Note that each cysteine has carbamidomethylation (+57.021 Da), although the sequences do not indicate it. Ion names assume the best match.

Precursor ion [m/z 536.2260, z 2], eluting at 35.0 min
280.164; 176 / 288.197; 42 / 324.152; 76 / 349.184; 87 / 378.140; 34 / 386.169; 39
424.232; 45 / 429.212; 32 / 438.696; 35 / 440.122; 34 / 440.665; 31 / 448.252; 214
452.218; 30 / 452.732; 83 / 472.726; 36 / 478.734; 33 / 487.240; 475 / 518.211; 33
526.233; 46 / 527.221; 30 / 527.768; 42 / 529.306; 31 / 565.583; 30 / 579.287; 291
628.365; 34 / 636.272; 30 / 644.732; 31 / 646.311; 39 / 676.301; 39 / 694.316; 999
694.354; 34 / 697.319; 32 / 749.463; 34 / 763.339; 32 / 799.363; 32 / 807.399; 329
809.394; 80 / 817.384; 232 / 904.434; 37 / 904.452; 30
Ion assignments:
349.184	y3
448.252	y4
579.287	y5
694.316	y6
807.399	y7
904.452	y8
452.732	y8(2+)
378.140	b3
676.301	y6-H2O
280.164	b3-H3PO4
526.233	b5-H3PO4
799.363	b8-H3PO4
487.240	p-H3PO4(2+)
527.221	p-H2O(2+)
Likeliest peptide: S(ph)PLDMVSSR - confident, 99%
Formula: C40H71N12O18PS
Calculated mass: 1070.4468 Da
From protein: KICSTOR complex protein SZT2 (SZT2, Q5T011)
Residues: 2136-2144
Protein's organism: Homo sapiens
Neutral mass: 1070.437 Da

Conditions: Species sampled: Homo sapiens. Protease: trypsin. Run on autoflex.